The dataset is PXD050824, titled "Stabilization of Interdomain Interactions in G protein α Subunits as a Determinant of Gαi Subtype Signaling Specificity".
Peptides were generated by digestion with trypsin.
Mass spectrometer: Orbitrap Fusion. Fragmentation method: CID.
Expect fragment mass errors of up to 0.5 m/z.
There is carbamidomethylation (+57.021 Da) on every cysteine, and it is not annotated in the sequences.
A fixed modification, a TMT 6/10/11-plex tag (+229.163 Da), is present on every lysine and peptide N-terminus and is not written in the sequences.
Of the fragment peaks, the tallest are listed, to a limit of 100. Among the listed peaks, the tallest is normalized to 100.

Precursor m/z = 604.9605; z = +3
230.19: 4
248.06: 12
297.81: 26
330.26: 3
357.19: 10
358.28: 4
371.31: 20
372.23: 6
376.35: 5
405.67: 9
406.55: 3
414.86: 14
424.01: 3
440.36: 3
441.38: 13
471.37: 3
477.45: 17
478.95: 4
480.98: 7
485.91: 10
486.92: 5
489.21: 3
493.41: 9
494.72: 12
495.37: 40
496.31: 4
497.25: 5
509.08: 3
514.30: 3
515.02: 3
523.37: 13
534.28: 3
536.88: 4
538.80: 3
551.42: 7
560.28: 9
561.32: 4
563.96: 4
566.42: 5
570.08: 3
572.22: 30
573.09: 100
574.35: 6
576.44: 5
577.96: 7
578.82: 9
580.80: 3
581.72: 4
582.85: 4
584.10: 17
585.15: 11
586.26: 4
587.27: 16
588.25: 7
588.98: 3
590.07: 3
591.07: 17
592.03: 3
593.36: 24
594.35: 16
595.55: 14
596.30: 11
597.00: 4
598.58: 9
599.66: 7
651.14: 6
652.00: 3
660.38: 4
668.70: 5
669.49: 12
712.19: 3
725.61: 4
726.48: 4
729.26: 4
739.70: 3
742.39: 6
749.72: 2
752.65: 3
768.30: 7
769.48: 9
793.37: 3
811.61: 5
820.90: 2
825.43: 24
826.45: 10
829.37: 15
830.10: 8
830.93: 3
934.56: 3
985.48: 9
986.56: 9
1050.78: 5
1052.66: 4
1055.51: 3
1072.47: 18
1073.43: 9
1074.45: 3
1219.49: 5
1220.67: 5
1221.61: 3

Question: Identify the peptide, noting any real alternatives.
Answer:
1. GAHVFSCGYQNSTR, 0.99

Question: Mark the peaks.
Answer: 297.81 b4++ | 330.26 a2 | 371.31 b5++ | 414.86 b6++ | 485.91 b7-H2O++ or y12+++ | 493.41 y8++ | 494.72 b7++ | 523.37 b8++ | 536.88 y9++ | 587.27 y5-H2O | 588.25 y5-H2O isotope | 768.30 y6 | 769.48 b12++ | 825.43 y7 | 826.45 y7 isotope | 985.48 y8 | 1072.47 y9 | 1073.43 y9 isotope | 1219.49 y10 | 1220.67 y10 isotope